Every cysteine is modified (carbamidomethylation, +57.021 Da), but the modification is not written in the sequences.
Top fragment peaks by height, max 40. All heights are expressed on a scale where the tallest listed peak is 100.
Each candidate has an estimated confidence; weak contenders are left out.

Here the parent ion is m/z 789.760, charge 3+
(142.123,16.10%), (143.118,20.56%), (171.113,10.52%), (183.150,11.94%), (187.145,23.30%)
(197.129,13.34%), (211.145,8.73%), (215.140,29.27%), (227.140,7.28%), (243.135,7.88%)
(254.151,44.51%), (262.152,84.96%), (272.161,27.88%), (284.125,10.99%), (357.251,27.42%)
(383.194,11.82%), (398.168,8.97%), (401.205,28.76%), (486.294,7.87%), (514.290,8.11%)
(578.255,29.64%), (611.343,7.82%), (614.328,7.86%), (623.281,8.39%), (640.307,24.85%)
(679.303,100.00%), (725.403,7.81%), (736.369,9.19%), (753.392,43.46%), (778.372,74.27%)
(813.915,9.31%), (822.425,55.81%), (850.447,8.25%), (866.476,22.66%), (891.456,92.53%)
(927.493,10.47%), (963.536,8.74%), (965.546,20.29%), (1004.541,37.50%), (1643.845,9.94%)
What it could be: {"ITGIEPLPGEN[Deamidated]KILVTSNDSRI": 0.85}
PTMs: deamidation on N11
Molecular formula: C103H175N27O36
Intensity explained: 34%
Backbone bonds with an ion: 6 of 21
Protein: WD repeat-containing protein 44 (WDR44, Q5JSH3)
Residues: 745-766
Protein's organism: Homo sapiens
Neutral mass: 2366.258 Da
Explained peaks: 187.145 (a2); 197.129 (b2-H2O); 215.140 (b2); 254.151 (b3-H2O); 272.161 (b3); 284.125 (internal PGE); 401.205 (internal TGIE); 486.294 (a5); 514.290 (b5); 611.343 (b6); 813.915 (y15-NH3++); 891.456 (y8); 1004.541 (y9)

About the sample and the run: The sample was obtained from Homo sapiens. The spectra were recorded with HCD fragmentation.